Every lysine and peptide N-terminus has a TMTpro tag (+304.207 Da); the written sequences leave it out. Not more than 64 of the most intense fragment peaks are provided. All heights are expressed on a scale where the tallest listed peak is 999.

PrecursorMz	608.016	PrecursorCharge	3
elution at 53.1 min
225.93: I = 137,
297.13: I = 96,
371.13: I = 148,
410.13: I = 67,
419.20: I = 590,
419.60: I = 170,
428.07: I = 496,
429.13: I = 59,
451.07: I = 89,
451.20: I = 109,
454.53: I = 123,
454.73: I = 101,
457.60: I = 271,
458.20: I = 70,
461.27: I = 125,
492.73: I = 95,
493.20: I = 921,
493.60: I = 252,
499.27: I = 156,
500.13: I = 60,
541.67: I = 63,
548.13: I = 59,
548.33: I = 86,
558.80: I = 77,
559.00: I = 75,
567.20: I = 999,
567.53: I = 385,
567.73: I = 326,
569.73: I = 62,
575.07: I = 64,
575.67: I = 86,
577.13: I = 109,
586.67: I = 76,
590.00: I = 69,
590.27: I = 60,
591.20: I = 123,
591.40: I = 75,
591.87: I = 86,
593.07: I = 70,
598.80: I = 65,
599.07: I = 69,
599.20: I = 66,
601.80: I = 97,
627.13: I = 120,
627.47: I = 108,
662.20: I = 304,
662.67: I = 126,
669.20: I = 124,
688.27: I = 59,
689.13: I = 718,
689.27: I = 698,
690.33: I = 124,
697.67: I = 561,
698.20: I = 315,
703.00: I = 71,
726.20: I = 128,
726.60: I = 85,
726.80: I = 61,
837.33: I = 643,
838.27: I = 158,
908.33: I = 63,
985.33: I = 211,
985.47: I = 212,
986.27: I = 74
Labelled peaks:
| m/z | ion |
|---|---|
| 371.13 | y3 |
| 419.20 | y9++ |
| 428.07 | y4 |
| 429.13 | y4 isotope |
| 454.53 | y10++ |
| 461.27 | b2 |
| 499.27 | y5 |
| 500.13 | y5 isotope |
| 541.67 | b8++ |
| 567.20 | y12++ |
| 577.13 | b9++ |
| 662.20 | b11++ |
| 669.20 | y7 |
| 689.13 | b4 |
| 697.67 | b12++ |
| 726.20 | b13++ |
| 837.33 | y9 |
| 838.27 | y9 isotope |
| 908.33 | y10 |
| 985.47 | b7 |
Top candidate: GVPMPQAPAGLAGPVR (99%)
Explained intensity: 47%; Backbone bonds with an ion: 9 of 15; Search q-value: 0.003; Protein match: Small nuclear ribonucleoprotein-associated proteins B and B' (SNRPB, P14678); Residues: 117-132; Measured neutral mass: 1821.026 Da

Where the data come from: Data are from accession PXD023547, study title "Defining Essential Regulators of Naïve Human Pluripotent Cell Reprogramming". Species: Homo sapiens. The study identifies regulators of human primed-to-naïve pluripotent stem cell reprogramming using a genome-wide CRISPR screen. The mass spectrometry part uses qPLEX-RIME to compare chromatin-bound interactors of the PRC1.3 subunit PCGF3 in primed cells, primed cells after 48 hours in 5i/L/A reprogramming medium, naïve cells and primed cells lacking PCGF3/5, multiplexed with TMT 16-plex. The proteins underwent trypsin digestion. Precursors were fragmented using CID; instrument: Orbitrap Fusion Lumos. Low-resolution MS/MS; allow 0.5 m/z on fragment masses.